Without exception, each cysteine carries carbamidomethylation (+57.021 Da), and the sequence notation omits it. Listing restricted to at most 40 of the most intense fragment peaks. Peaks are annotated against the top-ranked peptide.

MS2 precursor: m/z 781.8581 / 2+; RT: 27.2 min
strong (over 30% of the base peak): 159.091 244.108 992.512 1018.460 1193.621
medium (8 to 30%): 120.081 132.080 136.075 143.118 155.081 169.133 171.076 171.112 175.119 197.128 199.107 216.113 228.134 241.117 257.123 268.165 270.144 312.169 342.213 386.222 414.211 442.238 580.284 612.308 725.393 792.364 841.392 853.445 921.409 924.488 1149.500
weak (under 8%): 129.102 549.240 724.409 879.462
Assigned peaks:
143.118: a2
159.091: imm W
171.112: b2
175.119: y1
228.134: b3
414.211: b4
549.240: y4
792.364: y7
921.409: y8
1018.460: y9
1149.500: y10
Putative peptide: GIGWMPEGSVEMNR 0.99
Modifications: none; Calculated monoisotopic mass: 1561.7017 Da; Explained intensity: 38%; Cleavages seen: 8 of 13; Precursor neutral mass: 1561.702 Da

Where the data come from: The biological material was derived from Homo sapiens. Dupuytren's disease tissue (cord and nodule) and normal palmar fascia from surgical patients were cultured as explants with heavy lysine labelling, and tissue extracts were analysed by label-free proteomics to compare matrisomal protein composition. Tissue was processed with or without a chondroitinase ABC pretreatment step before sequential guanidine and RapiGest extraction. Sample conditions: material: normal palmar fascia explant tissue; clinical group: normal (carpal tunnel surgery control). The digesting enzyme was trypsin. Acquired on Q Exactive.